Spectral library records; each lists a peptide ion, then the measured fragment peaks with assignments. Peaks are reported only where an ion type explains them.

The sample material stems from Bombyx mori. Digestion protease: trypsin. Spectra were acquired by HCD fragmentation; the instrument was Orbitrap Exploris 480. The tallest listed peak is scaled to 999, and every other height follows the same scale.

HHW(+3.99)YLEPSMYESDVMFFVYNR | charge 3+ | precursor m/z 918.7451
265.119 118 YE-CO internal
272.135 116 y2-NH3
275.125 512 b2
289.162 191 y2
293.113 266 YE internal
298.122 118 PSM-H2O internal
316.132 140 PSM internal
452.226 474 y3
465.199 162 b3
518.735 137 b8-H2O^2+
527.743 131 b8^2+
551.296 361 y4
608.239 166 PSMYE internal
628.262 200 b4
698.364 711 y5
741.349 317 b5
845.433 885 y6
870.391 999 b6
976.474 971 y7
1036.464 184 b8-H2O
1054.469 177 b8
1075.543 366 y8
1167.514 120 b9-H2O
1185.517 293 b9
1190.571 264 y9
1277.602 529 y10
1406.648 270 y11
1407.643 303 y11 isotope
1569.704 173 y12
Confidence in the match: 90%

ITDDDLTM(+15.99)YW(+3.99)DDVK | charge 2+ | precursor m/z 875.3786
159.092 999 imm(W)
187.144 473 a2
215.139 284 b2
246.182 216 y2
332.110 106 TDD internal
346.089 138 DDD internal
361.209 110 y3
447.137 212 TDDD internal
476.237 157 y4
560.220 165 b5
666.311 159 y5
829.375 244 y6
912.412 134 y7-CH4SO
976.410 164 y7
1013.460 250 y8-CH4SO
1077.459 285 y8
1471.629 134 y12-CH4SO
1535.627 113 y12
Confidence in the match: 90%

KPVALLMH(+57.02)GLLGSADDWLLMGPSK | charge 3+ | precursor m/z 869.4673
197.129 191 PV internal
226.155 184 b2
268.166 184 PVA internal
307.214 196 b3-H2O
325.225 126 b3
331.198 409 y3
381.250 129 PVAL internal
388.220 999 y4
396.265 92 b4
474.280 188 b8^2+
502.791 453 b9^2+
519.261 594 y5
559.332 340 b10^2+
615.875 126 b11^2+
632.345 364 y6
753.477 154 b7
838.448 158 b16^2+
927.470 135 y17^2+
931.502 283 y8
988.034 88 b18^2+
1046.534 138 y9
1141.591 179 y21^2+
1161.566 137 y10
1191.124 126 y22^2+
1232.599 106 y11
1239.650 276 y23^2+
1319.638 125 y12
1376.657 459 y13
1489.738 222 y14
1659.855 183 y16
Confidence in the match: 90%